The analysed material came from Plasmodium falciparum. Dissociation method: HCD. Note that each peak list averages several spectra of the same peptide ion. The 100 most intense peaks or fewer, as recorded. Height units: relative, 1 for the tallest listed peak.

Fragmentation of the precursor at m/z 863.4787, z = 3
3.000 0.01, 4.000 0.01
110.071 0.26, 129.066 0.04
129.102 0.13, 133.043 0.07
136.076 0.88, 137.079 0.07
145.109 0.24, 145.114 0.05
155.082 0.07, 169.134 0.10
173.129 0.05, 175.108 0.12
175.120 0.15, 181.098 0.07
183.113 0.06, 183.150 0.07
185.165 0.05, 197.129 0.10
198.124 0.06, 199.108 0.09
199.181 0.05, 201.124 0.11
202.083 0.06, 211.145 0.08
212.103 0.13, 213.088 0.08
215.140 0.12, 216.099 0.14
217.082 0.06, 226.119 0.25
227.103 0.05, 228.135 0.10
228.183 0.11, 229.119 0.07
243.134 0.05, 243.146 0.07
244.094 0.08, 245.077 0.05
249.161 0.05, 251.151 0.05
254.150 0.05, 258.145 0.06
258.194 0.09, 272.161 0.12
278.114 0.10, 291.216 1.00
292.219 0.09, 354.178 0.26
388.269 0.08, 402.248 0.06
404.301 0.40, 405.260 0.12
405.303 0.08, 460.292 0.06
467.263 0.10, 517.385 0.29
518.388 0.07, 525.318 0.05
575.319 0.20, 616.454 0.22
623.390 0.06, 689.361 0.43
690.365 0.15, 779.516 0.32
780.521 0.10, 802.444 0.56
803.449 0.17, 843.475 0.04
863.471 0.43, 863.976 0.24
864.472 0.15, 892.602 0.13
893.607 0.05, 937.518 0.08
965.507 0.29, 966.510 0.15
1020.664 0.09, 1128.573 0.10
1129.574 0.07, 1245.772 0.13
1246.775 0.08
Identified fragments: 291.216 = y(1); 404.301 = y(2); 517.385 = y(3); 616.454 = y(4); 779.516 = y(5); 892.602 = y(6); 1020.664 = y(7); 1245.772 = y(9); 623.390 = y(9)++; 460.292 = b(3); 575.319 = b(4); 689.361 = b(5); 802.444 = b(6); 965.507 = b(7); 1128.573 = b(8); 937.518 = a(7); 863.471 = parent+++; 181.098 = TP-H2O internal; 197.129 = TI-H2O internal; 198.124 = PQ-CO internal; 199.108 = TP internal; 201.124 = ID-CO internal; 215.140 = TI internal; 216.099 = NT internal; 226.119 = PQ internal; 228.135 = NL internal; 229.119 = ID internal; 278.114 = YN internal; 354.178 = PQQ internal; 467.263 = PQQL internal; 136.076 = immonium Y; 145.109 = cleaved tag; 137.079 = immonium Y M+1; 292.219 = y(1) M+1; 405.303 = y(2) M+1; 518.388 = y(3) M+1; 690.365 = b(5) M+1; 780.521 = y(5) M+1; 803.449 = b(6) M+1; 893.607 = y(6) M+1; 966.510 = b(7) M+1; 1129.574 = b(8) M+1; 1246.775 = y(9) M+1
Top candidate: (itraq4)-TTIDNLYYNTPQQLYVILK(itraq4)
How sure: 99%
Monoisotopic mass: 2587.4141 Da
Matched intensity: 72%
Residues whose order the peaks leave open: T1-I3, N9-T10, P11-Q12